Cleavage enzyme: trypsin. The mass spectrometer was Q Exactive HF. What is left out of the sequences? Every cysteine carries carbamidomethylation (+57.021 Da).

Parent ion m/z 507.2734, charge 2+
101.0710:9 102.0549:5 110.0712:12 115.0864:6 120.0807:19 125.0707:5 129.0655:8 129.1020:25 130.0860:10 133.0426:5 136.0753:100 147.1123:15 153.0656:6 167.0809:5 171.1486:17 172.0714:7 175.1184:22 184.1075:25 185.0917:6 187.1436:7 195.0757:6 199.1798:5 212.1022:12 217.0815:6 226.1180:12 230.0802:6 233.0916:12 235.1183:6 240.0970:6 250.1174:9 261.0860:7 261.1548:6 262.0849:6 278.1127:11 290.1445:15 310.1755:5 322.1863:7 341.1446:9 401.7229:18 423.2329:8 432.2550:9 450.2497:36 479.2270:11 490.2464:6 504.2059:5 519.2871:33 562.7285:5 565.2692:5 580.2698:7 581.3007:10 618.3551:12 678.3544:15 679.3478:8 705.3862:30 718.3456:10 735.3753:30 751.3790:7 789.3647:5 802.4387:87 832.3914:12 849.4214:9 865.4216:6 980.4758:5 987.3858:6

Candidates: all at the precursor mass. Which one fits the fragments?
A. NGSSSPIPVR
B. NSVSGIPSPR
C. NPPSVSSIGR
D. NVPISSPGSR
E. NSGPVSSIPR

Answer: C
Series b and y, matched ions: 3 for A, 2 for B, 9 for C, 2 for D and 2 for E.

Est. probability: 99%
What each peak is:
* 175.1184 = y1
* 184.1075 = a2
* 195.0757 = b2-NH3
* 212.1022 = b2
* 401.7229 = y8++
* 432.2550 = y4
* 450.2497 = y9++
* 519.2871 = y5
* 618.3551 = y6
* 705.3862 = y7
* 802.4387 = y8
Looks chimeric with: YNGPGTFTR (2+, m/z 506.75): b2 278.1127, y3 423.2329, y5 581.3007, y6 678.3544, y7 735.3753, y8 849.4214